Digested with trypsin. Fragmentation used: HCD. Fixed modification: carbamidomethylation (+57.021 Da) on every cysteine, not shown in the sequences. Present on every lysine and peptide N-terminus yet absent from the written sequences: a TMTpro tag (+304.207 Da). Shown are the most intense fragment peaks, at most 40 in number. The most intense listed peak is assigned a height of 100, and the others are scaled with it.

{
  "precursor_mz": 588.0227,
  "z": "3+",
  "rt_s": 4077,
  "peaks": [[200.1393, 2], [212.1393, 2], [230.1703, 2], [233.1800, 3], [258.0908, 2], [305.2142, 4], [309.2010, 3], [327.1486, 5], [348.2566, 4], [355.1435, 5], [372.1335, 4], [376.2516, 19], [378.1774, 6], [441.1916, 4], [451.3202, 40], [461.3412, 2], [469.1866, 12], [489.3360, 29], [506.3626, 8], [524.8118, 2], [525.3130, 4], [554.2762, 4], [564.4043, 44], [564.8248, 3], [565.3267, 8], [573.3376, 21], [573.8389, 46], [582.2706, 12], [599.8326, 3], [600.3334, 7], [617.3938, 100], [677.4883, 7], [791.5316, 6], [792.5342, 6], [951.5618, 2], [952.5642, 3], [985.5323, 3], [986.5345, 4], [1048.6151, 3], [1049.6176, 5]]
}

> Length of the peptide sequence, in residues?
The peptide has 10 residues.

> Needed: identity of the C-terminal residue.
Lysine, i.e. K.

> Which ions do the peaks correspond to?
y1 +K at 451.3202, y2 +L at 564.4043, y3 +L at 677.4883, y4 +N at 791.5316, y5 +C at 951.5618, y6 +P at 1048.6151, y6++ at 524.8118, y7++ +P at 573.3376, b1 +A at 376.2516, b2 +L at 489.3360, b3 +Q at 617.3938, y7-NH3++ at 564.8248, a1 at 348.2566, a2 at 461.3412, internal PC at 258.0908, internal PPC at 355.1435, internal PCN at 372.1335, internal PPCN at 469.1866, internal PPCNL at 582.2706, intact tag at 305.2142, y4 isotope at 792.5342

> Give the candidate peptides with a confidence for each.
#1 ALQPPCNLLK (99%)

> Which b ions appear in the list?
b1, b2 and b3.

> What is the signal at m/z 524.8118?
Identity of m/z 524.8118: y6++ - the last 6 residues (PCNLLK), charge 2+.

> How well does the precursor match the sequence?
m/z (calc) = 588.0229; error = -0.3 ppm.